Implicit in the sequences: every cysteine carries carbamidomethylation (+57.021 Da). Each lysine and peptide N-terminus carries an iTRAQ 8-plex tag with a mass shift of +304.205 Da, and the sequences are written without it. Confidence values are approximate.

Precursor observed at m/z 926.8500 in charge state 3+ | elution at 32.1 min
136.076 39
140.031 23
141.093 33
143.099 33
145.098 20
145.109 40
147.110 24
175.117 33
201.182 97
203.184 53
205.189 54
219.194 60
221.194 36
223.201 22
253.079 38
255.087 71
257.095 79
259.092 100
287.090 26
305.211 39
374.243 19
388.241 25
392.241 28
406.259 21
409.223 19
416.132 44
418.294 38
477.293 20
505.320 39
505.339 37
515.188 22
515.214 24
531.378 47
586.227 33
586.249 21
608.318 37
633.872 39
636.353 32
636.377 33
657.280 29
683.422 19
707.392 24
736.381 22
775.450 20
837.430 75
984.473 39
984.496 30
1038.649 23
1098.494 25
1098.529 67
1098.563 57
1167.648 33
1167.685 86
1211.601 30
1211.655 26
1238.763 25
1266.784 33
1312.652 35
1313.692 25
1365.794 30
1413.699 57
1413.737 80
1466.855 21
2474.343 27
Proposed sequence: TAKEEVVTTLNFTQAQYAR
How sure: 0.99
Mods: only the fixed ones | Chemical formula: C109[13C]14H200N32[15N]2O38 | Theoretical neutral mass: 2777.5173 Da | Cleavages seen: 15 of 18 | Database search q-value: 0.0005 | Protein's organism: Felis catus | Precursor neutral mass: 2777.528 Da
Ion assignments:
immonium Y: 136.076
y1: 175.117
cleaved tag: 305.211
b1: 406.259
y3: 409.223
b2: 477.293
y5: 608.318
b6++: 633.872
b7++: 683.422
y6: 736.381
b9-H2O++: 775.450
y7: 837.430
y8: 984.496
b4: 1038.649
y9: 1098.529
b5: 1167.685
y10: 1211.601
y11: 1312.652
b7: 1365.794
y12: 1413.699
b8: 1466.855

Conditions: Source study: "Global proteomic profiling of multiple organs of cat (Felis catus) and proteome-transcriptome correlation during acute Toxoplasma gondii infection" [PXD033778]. Organism: Felis catus. Proteins were proteolysed with trypsin. Which instrument? TripleTOF 5600.